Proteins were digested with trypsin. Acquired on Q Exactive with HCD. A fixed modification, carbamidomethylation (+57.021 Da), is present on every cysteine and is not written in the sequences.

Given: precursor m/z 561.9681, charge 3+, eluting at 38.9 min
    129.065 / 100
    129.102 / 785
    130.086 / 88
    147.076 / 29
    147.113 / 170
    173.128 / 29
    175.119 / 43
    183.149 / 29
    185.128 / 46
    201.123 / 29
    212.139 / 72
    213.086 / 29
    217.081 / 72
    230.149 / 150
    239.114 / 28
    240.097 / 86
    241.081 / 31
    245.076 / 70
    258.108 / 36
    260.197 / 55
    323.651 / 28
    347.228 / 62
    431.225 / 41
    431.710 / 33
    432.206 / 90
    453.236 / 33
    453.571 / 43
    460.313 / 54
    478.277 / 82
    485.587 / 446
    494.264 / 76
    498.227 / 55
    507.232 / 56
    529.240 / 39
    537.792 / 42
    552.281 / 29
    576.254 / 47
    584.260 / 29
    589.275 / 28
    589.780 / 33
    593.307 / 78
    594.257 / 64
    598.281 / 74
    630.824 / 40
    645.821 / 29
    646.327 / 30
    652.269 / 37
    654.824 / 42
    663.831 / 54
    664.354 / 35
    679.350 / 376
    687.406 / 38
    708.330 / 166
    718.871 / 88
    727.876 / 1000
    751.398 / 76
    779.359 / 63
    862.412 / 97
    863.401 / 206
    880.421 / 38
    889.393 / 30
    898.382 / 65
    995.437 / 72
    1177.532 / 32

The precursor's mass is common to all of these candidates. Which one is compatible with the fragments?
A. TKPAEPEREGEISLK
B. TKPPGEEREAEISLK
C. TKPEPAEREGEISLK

B, peptide TKPPGEEREAEISLK.

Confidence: high
What each peak is: 147.113 = y1; 260.197 = y2; 347.228 = y3; 460.313 = y4; 537.792 = y9^2+; 630.824 = y11^2+; 679.350 = y12^2+; 453.236 = y12^3+; 727.876 = y13^2+; 485.587 = y13^3+; 230.149 = b2; 129.102 = y1-18; 130.086 = y1-17; 593.307 = y10-18^2+; 718.871 = y13-18^2+; 212.139 = b2-18; 453.571 = y12^3+ isotope